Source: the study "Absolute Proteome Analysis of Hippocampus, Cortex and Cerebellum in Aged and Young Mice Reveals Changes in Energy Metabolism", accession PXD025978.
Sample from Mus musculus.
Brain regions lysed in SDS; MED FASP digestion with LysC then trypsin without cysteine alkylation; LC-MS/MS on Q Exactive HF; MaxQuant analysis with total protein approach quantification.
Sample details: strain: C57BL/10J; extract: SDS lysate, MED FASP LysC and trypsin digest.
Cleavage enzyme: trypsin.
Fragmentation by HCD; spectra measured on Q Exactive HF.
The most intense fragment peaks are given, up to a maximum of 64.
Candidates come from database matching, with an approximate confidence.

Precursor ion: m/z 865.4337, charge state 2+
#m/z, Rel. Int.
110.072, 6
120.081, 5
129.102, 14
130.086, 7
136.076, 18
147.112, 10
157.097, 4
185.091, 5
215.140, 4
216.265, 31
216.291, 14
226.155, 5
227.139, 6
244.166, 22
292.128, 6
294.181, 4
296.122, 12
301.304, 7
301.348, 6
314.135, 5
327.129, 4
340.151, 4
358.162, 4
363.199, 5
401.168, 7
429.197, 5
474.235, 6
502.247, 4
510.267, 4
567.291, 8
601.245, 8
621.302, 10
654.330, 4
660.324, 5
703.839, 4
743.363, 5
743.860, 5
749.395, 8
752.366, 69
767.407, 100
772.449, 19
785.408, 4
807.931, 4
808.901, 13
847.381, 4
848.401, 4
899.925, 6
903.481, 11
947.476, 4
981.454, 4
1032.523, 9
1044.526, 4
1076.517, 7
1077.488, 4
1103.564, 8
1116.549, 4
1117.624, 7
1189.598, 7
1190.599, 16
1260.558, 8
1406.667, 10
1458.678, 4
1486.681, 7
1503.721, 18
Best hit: [+42.0106]-ALPSESAEMPRQFPK, high
PTMs: acetylation on the N-terminus; Formula: C76H120N20O24S; Calculated monoisotopic mass: 1728.8505 Da; Mass error: +1.4 ppm; Explained intensity: 46%; Backbone bonds with an ion: 11 of 14; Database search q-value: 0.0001; Species: Mus musculus; Precursor neutral mass: 1728.853 Da; Order not shown by the fragments: P10-F13
Peak annotations: 147.112 y1 | 244.166 y2 | 772.449 y6 | 903.481 y7 | 1032.523 y8 | 1103.564 y9 | 1190.599 y10 | 660.324 y11++ | 1406.667 y12 | 703.839 y12++ | 1503.721 y13 | 752.366 y13++ | 808.901 y14++ | 227.139 b2 | 1486.681 b13 | 743.860 b13++ | 129.102 y1-H2O | 130.086 y1-NH3 | 226.155 y2-H2O | 743.363 y13-H2O++ | 296.122 int. PSE-H2O | 314.135 int. PSE | 401.168 int. PSES | 601.245 int. PSESAE | 120.081 immonium F